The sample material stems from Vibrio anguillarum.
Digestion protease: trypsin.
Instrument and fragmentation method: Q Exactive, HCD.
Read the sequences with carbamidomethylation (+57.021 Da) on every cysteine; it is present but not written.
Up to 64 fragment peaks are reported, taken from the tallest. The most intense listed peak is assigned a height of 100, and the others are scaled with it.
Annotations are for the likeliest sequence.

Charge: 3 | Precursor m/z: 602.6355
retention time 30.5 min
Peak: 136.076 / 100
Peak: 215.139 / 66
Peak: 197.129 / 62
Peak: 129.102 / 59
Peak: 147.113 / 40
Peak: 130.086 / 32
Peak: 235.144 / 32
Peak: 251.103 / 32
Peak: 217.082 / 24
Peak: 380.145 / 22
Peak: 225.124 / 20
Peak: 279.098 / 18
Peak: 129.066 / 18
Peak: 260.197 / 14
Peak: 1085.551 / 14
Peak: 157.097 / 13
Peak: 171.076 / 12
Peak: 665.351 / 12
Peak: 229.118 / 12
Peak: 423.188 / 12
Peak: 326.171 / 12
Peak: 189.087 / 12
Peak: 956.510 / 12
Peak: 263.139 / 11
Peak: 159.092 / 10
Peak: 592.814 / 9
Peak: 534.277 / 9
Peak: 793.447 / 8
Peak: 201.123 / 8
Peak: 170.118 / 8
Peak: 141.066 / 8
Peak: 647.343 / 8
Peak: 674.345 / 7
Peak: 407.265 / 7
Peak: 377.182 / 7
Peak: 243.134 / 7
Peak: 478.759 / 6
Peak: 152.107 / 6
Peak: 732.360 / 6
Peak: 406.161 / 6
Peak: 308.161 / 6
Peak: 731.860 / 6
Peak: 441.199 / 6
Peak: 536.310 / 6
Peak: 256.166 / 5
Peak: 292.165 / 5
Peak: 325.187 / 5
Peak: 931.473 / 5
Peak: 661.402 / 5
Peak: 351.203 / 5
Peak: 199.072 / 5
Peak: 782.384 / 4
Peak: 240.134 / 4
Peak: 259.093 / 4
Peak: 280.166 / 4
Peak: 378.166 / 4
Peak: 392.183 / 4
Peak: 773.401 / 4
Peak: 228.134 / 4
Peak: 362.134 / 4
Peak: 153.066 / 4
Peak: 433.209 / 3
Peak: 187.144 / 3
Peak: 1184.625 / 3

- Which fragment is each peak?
  y1-H2O 129.102 | y1-NH3 130.086 | Imm-Y 136.076 | y1 147.113 | int(TD-CO) 189.087 | int(TD-H2O) 199.072 | int(VE-CO) 201.123 | a2 215.139 | int(TD) 217.082 | b2-H2O 225.124 | int(VE) 229.118 | int(YV-CO) 235.144 | b2 243.134 | int(DY-CO) 251.103 | int(EE) 259.093 | y2 260.197 | int(YV) 263.139 | int(DY) 279.098 | int(YK) 292.165 | b3-H2O 326.171 | int(TDY-H2O) 362.134 | int(DYV) 378.166 | int(TDY) 380.145 | int(YVE) 392.183 | int(EEF) 406.161 | y3 407.265 | b4-H2O 441.199 | y7^2+ 478.759 | y8-H2O^2+ 534.277 | y4 536.310 | y9^2+ 592.814 | y5-H2O 647.343 | y5 665.351 | y10^2+ 674.345 | y11^2+ 731.860 | y11^2+ 13C 732.360 | y12^2+ 782.384 | y6 793.447 | y7 956.510 | y8 1085.551 | y9 1184.625

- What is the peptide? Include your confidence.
  ELTDYVEYKEEFLK (near certain, 99%)